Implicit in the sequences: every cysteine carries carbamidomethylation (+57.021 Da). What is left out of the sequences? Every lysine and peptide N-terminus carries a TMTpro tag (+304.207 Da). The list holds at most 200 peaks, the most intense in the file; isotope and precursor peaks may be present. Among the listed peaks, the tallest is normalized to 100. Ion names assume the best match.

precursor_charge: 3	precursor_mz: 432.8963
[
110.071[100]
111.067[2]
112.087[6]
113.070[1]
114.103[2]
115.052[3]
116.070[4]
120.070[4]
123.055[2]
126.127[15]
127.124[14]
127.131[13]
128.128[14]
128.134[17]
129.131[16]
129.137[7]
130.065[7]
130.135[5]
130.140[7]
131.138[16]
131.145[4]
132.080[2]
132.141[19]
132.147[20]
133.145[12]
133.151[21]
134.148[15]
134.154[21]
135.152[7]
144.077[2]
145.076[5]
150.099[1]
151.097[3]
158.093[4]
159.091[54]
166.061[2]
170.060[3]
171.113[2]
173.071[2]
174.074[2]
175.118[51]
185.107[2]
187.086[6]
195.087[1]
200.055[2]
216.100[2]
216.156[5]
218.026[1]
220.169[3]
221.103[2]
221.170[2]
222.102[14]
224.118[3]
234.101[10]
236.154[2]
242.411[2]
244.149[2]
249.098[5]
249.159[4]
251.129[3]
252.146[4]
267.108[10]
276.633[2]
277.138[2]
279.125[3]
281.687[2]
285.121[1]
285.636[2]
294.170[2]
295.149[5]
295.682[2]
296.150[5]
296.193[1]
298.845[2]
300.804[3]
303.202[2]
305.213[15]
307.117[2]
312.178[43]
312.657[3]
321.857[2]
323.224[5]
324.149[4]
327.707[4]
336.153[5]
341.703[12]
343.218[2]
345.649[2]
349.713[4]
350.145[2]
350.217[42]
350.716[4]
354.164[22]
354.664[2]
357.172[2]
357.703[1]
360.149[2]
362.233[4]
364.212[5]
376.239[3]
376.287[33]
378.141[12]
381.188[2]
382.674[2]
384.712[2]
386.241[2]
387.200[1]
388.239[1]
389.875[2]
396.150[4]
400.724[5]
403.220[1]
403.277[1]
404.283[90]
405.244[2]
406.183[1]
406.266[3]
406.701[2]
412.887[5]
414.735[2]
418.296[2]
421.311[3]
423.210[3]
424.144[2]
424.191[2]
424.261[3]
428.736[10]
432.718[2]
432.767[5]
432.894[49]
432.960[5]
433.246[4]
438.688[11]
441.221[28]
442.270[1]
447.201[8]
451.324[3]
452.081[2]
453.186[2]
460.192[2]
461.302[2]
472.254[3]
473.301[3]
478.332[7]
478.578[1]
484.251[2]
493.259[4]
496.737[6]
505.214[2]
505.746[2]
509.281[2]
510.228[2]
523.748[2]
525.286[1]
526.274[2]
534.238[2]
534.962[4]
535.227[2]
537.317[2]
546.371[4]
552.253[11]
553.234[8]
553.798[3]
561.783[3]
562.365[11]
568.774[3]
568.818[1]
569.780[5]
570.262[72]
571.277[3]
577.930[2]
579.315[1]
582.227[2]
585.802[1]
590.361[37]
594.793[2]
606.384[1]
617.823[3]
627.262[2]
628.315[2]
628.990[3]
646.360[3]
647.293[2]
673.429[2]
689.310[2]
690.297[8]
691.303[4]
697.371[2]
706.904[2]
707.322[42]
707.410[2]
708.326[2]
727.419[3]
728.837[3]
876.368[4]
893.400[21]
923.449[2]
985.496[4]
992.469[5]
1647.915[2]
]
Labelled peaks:
110.071	H immonium
112.087	R-NH3 immonium
126.127	reporter
127.124	reporter
127.131	reporter
128.128	reporter
128.134	reporter
129.131	reporter
129.137	reporter
130.135	reporter
130.140	reporter
131.138	reporter
131.145	reporter
132.141	reporter
132.147	reporter
133.145	reporter
133.151	reporter
134.148	reporter
134.154	reporter
135.152	reporter
158.093	y1-NH3
159.091	W immonium
175.118	y1
249.098	int(HE-H2O)
267.108	int(HE)
276.633	y4-H2O++
285.636	y4++
295.149	y2-NH3
305.213	intact tag
312.178	y2
345.649	y5-NH3++
354.164	y5++
354.664	y5++ M+1
364.212	b3++
376.287	a1
378.141	int(HEE-H2O)
396.150	int(HEE)
404.283	b1
423.210	y3-H2O
424.191	y3-NH3
428.736	b4++
432.894	parent+++
438.688	y6-NH3++
441.221	y3
447.201	y6++
453.186	int(WHE)
484.251	b5-H2O++
493.259	b5++
552.253	y4-H2O
553.234	y4-NH3
561.783	b6++
562.365	a2
570.262	y4
582.227	int(WHEE)
590.361	b2
689.310	y5-H2O
690.297	y5-NH3
691.303	y5-NH3 M+1
707.322	y5
708.326	y5 M+1
727.419	b3
876.368	y6-NH3
893.400	y6
985.496	b5
Interpretation: VWHEEHR (0.99)
Formula: C52[13C]7H86N16[15N]2O15
Bonds covered: 6 of 6
Measured neutral mass: 1295.667 Da
Order not fixed by the main ion series: none

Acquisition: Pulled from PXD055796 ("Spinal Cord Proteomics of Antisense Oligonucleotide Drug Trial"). The origin of the sample is Homo sapiens. Conditions of this sample: run type: fraction series; material: spinal cord tissue; extract: high-pH reversed-phase peptide fraction; fraction: 60. The sample was digested using trypsin. Instrument: Orbitrap Astral (fragmentation by HCD).